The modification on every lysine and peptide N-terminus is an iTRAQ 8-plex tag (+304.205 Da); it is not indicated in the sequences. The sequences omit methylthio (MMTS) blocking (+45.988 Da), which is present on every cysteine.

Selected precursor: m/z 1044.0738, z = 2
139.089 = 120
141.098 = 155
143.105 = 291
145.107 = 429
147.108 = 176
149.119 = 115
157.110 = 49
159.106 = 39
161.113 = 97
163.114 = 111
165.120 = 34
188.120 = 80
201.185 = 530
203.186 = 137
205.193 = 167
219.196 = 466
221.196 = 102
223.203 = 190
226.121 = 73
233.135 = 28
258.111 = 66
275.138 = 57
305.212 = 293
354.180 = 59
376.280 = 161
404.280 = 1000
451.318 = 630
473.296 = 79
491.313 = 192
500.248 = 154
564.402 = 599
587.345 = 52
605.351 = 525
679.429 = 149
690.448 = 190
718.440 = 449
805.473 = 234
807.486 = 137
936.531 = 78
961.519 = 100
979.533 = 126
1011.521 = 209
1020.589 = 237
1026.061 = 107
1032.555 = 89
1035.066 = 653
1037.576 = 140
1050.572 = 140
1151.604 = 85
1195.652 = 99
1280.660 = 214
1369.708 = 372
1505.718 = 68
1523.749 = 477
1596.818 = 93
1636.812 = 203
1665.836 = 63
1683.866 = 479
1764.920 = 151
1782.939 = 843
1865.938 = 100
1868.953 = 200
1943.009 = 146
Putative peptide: VSNISSSATEQDLK 99%
PTMs: only the fixed ones
Explained intensity: 53%
Bonds covered: 13 of 13
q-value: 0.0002
Assigned peaks:
305.212 intact tag
404.280 b1+
451.318 y1+
491.313 b2+
564.402 y2+
587.345 b3-H2O+
605.351 b3+
679.429 y3+
690.448 a4+
718.440 b4+
805.473 b5+
807.486 y4+
936.531 y5+
961.519 b7-H2O+
979.533 b7+
1032.555 b8-H2O+
1035.066 prec-H2O++
1037.576 y6+
1050.572 b8+
1195.652 y8+
1280.660 b10+
1369.708 y10+
1523.749 b12+
1683.866 y13+

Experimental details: Organisms in this study: Lupinus albus and Lupinus mutabilis. Recorded for this sample: material: embryonic axes; time: 96 h in vitro culture; medium: Heller medium. Proteins were subjected to digestion with trypsin. Spectra were acquired on Q Exactive.